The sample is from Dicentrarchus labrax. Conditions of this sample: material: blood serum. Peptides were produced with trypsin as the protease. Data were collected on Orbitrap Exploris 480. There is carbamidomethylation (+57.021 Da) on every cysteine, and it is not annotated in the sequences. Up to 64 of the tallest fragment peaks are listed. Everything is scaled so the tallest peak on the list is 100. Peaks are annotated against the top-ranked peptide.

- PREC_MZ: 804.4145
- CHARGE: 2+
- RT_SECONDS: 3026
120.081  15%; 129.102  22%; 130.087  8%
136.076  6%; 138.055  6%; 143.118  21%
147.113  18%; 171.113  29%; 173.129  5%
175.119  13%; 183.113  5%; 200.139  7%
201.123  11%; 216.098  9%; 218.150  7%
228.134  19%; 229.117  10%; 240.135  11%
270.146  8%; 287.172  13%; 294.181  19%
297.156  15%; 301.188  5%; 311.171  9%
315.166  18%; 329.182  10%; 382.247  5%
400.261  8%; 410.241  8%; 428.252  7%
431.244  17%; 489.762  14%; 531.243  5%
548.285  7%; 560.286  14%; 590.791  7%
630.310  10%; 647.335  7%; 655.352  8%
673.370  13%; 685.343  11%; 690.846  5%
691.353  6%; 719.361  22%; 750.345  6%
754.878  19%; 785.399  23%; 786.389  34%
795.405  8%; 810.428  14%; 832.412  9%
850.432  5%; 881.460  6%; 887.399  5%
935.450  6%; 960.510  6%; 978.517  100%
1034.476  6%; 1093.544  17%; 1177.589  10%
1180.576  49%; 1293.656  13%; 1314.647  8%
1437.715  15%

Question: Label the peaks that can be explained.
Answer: immonium F at 120.081 | y1-H2O at 129.102 | y1-NH3 at 130.087 | a2 at 143.118 | y1 at 147.113 | b2 at 171.113 | int. SL-CO at 173.129 | int. SL-H2O at 183.113 | a3 at 200.139 | int. SL at 201.123 | int. AGS at 216.098 | b3 at 228.134 | a4 at 287.172 | y2 at 294.181 | b4-H2O at 297.156 | b4 at 315.166 | int. AGSL at 329.182 | b5-H2O at 410.241 | b5 at 428.252 | y3 at 431.244 | y8²⁺ at 489.762 | int. PAHLE at 548.285 | y4 at 560.286 | y10²⁺ at 590.791 | b7 at 630.310 | y11²⁺ at 647.335 | y5-H2O at 655.352 | y5 at 673.370 | int. PAHLEH at 685.343 | y12²⁺ at 690.846 | y12²⁺ 13C at 691.353 | y13²⁺ at 719.361 | y14²⁺ at 754.878 | parent-H2O²⁺ at 795.405 | y6 at 810.428 | y7 at 881.460 | b10 at 935.450 | y8-H2O at 960.510 | y8 at 978.517 | y9 at 1093.544 | b12 at 1177.589 | y10 at 1180.576 | y11 at 1293.656 | b13 at 1314.647 | y13 at 1437.715

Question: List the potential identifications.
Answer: VAGSLSDPAHLEHFK (very high)

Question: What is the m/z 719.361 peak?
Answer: For m/z 719.361, the assignment is y13²⁺: the last 13 residues (GSLSDPAHLEHFK), charge 2+.

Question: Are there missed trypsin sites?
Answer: There are none.

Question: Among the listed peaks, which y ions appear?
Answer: y1, y2, y3, y4, y5, y6, y7, y8, y9, y10, y11, y12, y13 and y14.